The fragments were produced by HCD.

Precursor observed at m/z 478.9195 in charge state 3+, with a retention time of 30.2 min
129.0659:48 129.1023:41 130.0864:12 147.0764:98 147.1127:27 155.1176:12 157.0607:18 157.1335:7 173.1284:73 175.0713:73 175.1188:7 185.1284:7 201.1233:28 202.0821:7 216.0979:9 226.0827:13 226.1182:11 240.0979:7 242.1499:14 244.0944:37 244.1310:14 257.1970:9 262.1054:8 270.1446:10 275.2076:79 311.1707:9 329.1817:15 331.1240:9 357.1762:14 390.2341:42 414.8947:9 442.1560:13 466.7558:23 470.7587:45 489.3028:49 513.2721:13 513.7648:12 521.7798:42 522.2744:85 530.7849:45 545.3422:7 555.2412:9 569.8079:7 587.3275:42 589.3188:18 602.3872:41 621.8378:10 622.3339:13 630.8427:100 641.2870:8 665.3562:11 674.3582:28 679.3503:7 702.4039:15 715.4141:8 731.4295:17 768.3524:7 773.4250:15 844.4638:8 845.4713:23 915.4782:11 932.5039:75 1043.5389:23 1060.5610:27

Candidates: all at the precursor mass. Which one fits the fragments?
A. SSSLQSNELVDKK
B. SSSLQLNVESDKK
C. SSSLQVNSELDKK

Result: A, SSSLQSNELVDKK. The b and y ions that match come to 16 for A, 12 for B and 12 for C.

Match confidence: 0.99
Identified fragments: y1 = 147.1127 | y2 = 275.2076 | y3 = 390.2341 | y4 = 489.3028 | y5 = 602.3872 | y6 = 731.4295 | y7 = 845.4713 | y8 = 932.5039 | y8^2+ = 466.7558 | y9 = 1060.5610 | y9^2+ = 530.7849 | y10^2+ = 587.3275 | y11^2+ = 630.8427 | y12^2+ = 674.3582 | b2 = 175.0713 | b3 = 262.1054 | y1-H2O = 129.1023 | y1-NH3 = 130.0864 | y2-H2O = 257.1970 | y8-NH3 = 915.4782 | y9-NH3 = 1043.5389 | y9-H2O^2+ = 521.7798 | y9-NH3^2+ = 522.2744 | y11-H2O^2+ = 621.8378 | y11-NH3^2+ = 622.3339 | y12-H2O^2+ = 665.3562 | b2-H2O = 157.0607 | b3-H2O = 244.0944 | b4-H2O = 357.1762 | a2 = 147.0764 | SL-CO internal = 173.1284 | SL internal = 201.1233 | SN internal = 202.0821 | QS internal = 216.0979 | LQ internal = 242.1499 | DK internal = 244.1310 | SLQ-H2O internal = 311.1707 | SLQ internal = 329.1817 | SNE internal = 331.1240